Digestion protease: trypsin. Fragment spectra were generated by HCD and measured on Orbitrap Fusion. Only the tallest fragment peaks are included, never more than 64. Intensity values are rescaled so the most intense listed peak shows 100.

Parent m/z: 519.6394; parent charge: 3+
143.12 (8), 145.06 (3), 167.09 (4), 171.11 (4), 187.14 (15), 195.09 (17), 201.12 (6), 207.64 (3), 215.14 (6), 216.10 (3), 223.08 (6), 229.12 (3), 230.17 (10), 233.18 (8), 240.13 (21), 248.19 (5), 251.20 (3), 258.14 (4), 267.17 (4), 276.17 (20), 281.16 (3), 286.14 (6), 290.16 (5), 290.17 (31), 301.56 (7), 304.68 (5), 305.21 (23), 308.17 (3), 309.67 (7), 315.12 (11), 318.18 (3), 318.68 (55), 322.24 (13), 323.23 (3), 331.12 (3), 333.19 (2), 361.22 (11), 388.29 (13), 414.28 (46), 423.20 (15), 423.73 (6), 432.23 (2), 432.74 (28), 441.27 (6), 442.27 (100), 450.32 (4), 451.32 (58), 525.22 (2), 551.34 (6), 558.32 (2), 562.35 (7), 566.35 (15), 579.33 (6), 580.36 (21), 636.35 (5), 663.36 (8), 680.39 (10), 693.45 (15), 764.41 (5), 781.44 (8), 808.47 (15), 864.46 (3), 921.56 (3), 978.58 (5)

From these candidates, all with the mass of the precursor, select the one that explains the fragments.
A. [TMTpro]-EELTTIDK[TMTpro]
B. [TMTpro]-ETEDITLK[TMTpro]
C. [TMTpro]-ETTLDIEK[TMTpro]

Option C. b and y ions that find a matching peak: 3 for A, 1 for B and 7 for C.

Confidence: 98%
Labelled peaks: 305.21 (whole tag); 451.32 (y1); 562.35 (y2-H2O); 580.36 (y2); 636.35 (b3); 693.45 (y3); 808.47 (y4); 864.46 (b5); 921.56 (y5)